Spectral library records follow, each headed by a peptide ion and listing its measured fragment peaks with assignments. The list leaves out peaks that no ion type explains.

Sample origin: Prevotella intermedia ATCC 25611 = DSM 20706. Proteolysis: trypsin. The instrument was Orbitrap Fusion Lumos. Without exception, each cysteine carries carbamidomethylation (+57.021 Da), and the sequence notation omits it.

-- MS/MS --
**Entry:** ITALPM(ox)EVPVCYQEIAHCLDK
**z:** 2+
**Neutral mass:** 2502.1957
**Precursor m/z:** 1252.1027
# Peak m/z  relative abundance  label
110.071  7  imm H
129.102  14  y1-H2O
136.076  6  imm Y
147.113  11  y1
197.128  47  b2-H2O
215.139  9  b2
243.134  6  internal EI
245.096  42  internal PM(ox)
268.166  98  b3-H2O
277.086  9  internal M(ox)E
286.176  32  b3
357.159  7  internal PVC
369.134  9  internal AHC
374.138  75  internal PM(ox)E
376.154  16  internal M(ox)EV
473.207  74  internal PM(ox)EV
487.223  7  internal LPM(ox)E
526.208  6  internal HCLD
535.255  20  y4
672.316  35  y5
743.352  35  y6
777.324  13  internal PVCYQE
856.437  12  y7
985.476  8  y8
1020.983  7  y17-CH4SO^2
1052.968  9  y17^2
1276.602  19  y10
1436.626  20  y11
1614.745  7  y13-H2O
1632.750  100  y13
1731.817  10  y14
Confidence: 0.99

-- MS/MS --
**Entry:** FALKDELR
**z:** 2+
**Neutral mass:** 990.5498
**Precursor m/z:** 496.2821
# Peak m/z  relative abundance  label
84.080  11  imm K-NH3
86.096  100  imm L/I
120.080  38  imm F
175.118  15  y1
191.118  18  a2
219.113  17  b2
288.203  12  y2
330.688  7  y5^2
387.229  7  y6^2
417.246  7  y3
422.748  11  y7^2
532.273  22  y4
660.368  26  y5
773.451  18  y6
844.489  5  y7
845.485  5  y7 iso1
Confidence: 0.99

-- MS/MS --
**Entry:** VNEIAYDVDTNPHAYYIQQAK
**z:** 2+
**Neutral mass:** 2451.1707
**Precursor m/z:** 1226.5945
# Peak m/z  relative abundance  label
129.102  7  y1-H2O
136.075  6  imm Y
147.112  7  y1
197.091  7  b2-NH3
214.118  47  b2
218.149  8  y2
226.083  5  internal NE-H2O
235.118  6  internal PH
244.092  31  internal NE
315.166  5  a3
326.134  13  b3-NH3
328.197  10  y3-H2O
329.181  14  y3-NH3
343.160  100  b3
346.208  7  y3
350.134  9  internal AYD
357.176  20  internal NEI
428.213  18  internal NEIA
428.250  7  a4
456.247  18  b4
457.240  14  y4-NH3
469.217  8  internal PHAY
474.266  16  y4
499.288  5  a5
527.282  10  b5
587.350  13  y5
632.282  10  internal PHAYY
717.363  7  y12^2
745.365  8  internal PHAYYI
750.412  19  y6
913.476  28  y7
984.512  21  y8
1055.512  7  y18^2
1121.571  15  y9
1201.599  8  y10-NH3
1218.623  59  y10
1332.664  9  y11
1433.717  18  y12
1539.706  6  b14
1548.740  19  y13
1647.805  17  y14
1702.753  5  b15
1762.832  15  y15
1925.901  16  y16
1996.934  12  y17
Confidence: 0.99

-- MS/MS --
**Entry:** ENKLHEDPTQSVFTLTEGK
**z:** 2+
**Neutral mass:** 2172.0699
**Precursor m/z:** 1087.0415
# Peak m/z  relative abundance  label
110.071  11  imm H
129.102  100  y1-H2O
147.113  20  y1
186.123  21  y2-H2O
204.134  66  y2
249.123  11  internal FT
251.151  15  internal LH
267.109  13  internal HE
315.166  42  y3-H2O
327.166  11  internal PTQ
333.177  26  y3
354.177  16  b3-H2O
364.125  11  internal HED-H2O
372.189  16  b3
382.137  35  internal HED
434.225  79  y4
467.262  55  b4-H2O
485.273  57  b4
495.221  15  internal LHED
547.309  38  y5
594.337  24  a5
604.322  27  b5-H2O
622.332  24  b5
631.295  24  b11-H2O^2
648.358  46  y6
660.335  11  internal PTQSVF
680.831  16  b12-H2O^2
681.331  16  b12-H2O^2 iso1
733.364  18  b6-H2O
751.373  20  b6
795.426  54  y7
804.886  15  b14-H2O^2
844.910  15  y15^2
845.412  27  y15^2 iso1
848.391  43  b7-H2O
866.402  59  b7
894.496  15  y8
981.527  19  y9
1078.037  42  parent-H2O^2
1174.551  12  b10-H2O
1192.562  13  b10
1261.582  18  b11-H2O
1307.686  80  y12
1360.655  19  b12-H2O
1378.672  23  b12
1422.710  31  y13
1525.728  15  b13
1551.749  15  y14
1552.758  16  y14 iso1
1688.813  30  y15
1739.860  17  b15
Confidence: 0.99

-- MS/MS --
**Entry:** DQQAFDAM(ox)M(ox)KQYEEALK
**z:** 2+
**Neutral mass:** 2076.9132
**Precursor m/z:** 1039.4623
# Peak m/z  relative abundance  label
120.081  9  imm F
129.102  19  y1-H2O
130.086  22  y1-NH3
147.113  38  y1
200.103  16  internal QA
227.066  13  b2-NH3
244.093  100  b2
260.197  26  y2
331.234  19  y3
354.141  8  b3-H2O
355.125  28  b3-NH3
372.152  81  b3
425.177  9  b4-H2O
426.160  14  b4-NH3
443.189  67  b4
460.277  27  y4
462.199  15  internal QAFD
573.230  9  b5-NH3
589.321  15  y5
590.260  8  b5
752.384  21  y6
776.321  9  b7
853.897  10  y14^2
859.360  8  b8-CH4SO
863.417  10  y7-NH3
880.441  17  y7
1007.461  20  parent-CH4SO^2
1007.968  34  parent-CH4SO^2 iso1
1008.545  11  y8
1091.568  14  y9-CH4SO
1155.573  8  y9
1238.612  11  y10-CH4SO
1239.610  12  y10-CH4SO iso1
1309.646  19  y11-CH4SO
1424.680  16  y12-CH4SO
1571.740  17  y13-CH4SO
1642.779  9  y14-CH4SO
Confidence: 0.99